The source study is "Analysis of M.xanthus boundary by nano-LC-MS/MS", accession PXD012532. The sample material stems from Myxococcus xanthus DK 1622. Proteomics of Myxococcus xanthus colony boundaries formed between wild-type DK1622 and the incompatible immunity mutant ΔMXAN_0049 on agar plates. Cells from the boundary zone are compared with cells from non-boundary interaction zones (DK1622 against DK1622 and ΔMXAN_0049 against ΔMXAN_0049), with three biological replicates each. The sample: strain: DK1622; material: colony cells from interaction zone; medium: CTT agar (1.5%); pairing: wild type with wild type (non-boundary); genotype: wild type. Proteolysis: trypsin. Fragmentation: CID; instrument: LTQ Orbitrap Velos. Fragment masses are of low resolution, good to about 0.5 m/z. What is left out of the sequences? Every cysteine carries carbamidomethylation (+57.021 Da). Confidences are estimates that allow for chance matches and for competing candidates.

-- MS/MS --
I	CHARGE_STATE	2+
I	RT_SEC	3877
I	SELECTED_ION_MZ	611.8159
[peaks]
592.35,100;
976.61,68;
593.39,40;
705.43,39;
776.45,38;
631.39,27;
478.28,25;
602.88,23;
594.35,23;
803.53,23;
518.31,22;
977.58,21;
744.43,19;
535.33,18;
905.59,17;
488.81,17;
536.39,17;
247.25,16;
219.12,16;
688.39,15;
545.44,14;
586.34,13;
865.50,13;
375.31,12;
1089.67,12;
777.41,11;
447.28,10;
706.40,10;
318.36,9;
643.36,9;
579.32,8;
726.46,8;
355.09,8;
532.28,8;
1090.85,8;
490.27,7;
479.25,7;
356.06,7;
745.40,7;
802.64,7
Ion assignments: 375.31 is y3; 535.33 is y4; 592.35 is y5; 705.43 is y6; 776.45 is y7; 905.59 is y8; 976.61 is y9; 488.81 is y9++; 247.25 is b2; 318.36 is b3; 447.28 is b4; 518.31 is b5; 631.39 is b6; 688.39 is b7; 219.12 is a2; 490.27 is a5; 602.88 is precursor-H2O++; 593.39 is y5 isotope; 706.40 is y6 isotope; 777.41 is y7 isotope; 977.58 is y9 isotope
Peptide: FVAEALGCSIR, 99%
Mods: only the fixed ones
Monoisotopic mass: 1221.6176 Da
Error: -0.3 ppm
Bonds covered: 7 of 10
Taxon: Myxococcus xanthus